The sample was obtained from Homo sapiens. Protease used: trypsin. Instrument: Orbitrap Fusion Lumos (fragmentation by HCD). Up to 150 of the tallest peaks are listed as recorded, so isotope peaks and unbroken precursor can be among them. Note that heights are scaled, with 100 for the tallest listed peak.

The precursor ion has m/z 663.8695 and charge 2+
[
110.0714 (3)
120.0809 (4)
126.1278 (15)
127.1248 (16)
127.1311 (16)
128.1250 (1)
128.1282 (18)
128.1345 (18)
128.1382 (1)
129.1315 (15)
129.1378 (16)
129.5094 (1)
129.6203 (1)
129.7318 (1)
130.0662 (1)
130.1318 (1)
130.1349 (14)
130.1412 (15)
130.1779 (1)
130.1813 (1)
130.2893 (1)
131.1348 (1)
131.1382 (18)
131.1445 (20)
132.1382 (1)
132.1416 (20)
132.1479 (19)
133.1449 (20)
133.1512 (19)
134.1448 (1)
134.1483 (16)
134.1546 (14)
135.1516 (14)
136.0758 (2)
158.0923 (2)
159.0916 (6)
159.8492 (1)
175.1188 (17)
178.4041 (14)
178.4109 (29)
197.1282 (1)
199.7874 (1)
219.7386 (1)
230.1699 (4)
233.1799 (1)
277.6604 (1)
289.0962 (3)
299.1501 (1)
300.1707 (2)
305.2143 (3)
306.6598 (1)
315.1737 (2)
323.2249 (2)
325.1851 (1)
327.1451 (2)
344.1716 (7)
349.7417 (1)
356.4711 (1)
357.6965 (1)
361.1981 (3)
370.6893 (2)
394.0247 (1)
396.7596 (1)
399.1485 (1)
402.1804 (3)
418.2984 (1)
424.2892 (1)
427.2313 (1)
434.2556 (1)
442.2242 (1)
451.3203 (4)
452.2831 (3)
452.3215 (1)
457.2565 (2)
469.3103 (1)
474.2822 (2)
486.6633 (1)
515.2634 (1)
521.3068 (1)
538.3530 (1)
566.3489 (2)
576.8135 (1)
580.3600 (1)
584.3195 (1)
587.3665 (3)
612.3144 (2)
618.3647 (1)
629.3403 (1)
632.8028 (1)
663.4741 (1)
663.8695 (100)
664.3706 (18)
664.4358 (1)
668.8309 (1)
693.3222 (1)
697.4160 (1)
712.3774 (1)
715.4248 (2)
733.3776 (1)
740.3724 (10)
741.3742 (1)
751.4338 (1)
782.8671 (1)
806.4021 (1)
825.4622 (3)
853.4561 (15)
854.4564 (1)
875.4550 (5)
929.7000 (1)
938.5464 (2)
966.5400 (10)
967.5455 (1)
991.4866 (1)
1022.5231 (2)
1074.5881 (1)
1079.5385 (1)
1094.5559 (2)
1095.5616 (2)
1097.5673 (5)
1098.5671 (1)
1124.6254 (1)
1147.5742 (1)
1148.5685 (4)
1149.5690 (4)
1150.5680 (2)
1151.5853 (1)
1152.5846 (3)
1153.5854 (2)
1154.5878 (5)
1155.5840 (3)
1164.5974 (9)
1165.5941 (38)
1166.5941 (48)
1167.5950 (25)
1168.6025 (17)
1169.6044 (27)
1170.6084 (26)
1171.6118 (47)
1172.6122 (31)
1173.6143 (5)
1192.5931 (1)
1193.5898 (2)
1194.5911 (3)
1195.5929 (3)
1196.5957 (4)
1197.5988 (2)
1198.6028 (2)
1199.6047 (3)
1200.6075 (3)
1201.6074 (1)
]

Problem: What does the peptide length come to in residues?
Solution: Length: 7 residues.

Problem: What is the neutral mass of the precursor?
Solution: 1325.724 Da, obtained as 2 × (m/z − 1.00728).

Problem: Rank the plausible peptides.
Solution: [TMTpro]-FC[Carbamidomethyl]QLLWR
Est. probability: 0.99
Other candidates: nothing close

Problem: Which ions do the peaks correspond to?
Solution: {"120.0809": "imm(F)", "126.1278": "reporter ion", "127.1248": "reporter ion", "127.1311": "reporter ion", "128.1250": "reporter ion", "128.1282": "reporter ion", "128.1345": "reporter ion", "128.1382": "reporter ion", "129.1315": "reporter ion", "129.1378": "reporter ion", "130.1318": "reporter ion", "130.1349": "reporter ion", "130.1412": "reporter ion", "131.1348": "reporter ion", "131.1382": "reporter ion", "131.1445": "reporter ion", "132.1382": "reporter ion", "132.1416": "reporter ion", "132.1479": "reporter ion", "133.1449": "reporter ion", "133.1512": "reporter ion", "134.1448": "reporter ion", "134.1483": "reporter ion", "134.1546": "reporter ion", "135.1516": "reporter ion", "158.0923": "y1-NH3", "159.0916": "imm(W)", "175.1188": "y1", "305.2143": "intact tag", "344.1716": "y2-NH3", "361.1981": "y2", "402.1804": "internal-C[Carbamidomethyl]QL", "424.2892": "a1", "452.2831": "b1", "457.2565": "y3-NH3", "474.2822": "y3", "515.2634": "internal-C[Carbamidomethyl]QLL", "584.3195": "a2", "587.3665": "y4", "612.3144": "b2", "663.8695": "prec++", "664.3706": "prec++ iso1", "712.3774": "a3", "715.4248": "y5", "740.3724": "b3", "741.3742": "b3 iso1", "825.4622": "a4", "853.4561": "b4", "854.4564": "b4 iso1", "875.4550": "y6", "938.5464": "a5", "966.5400": "b5", "967.5455": "b5 iso1"}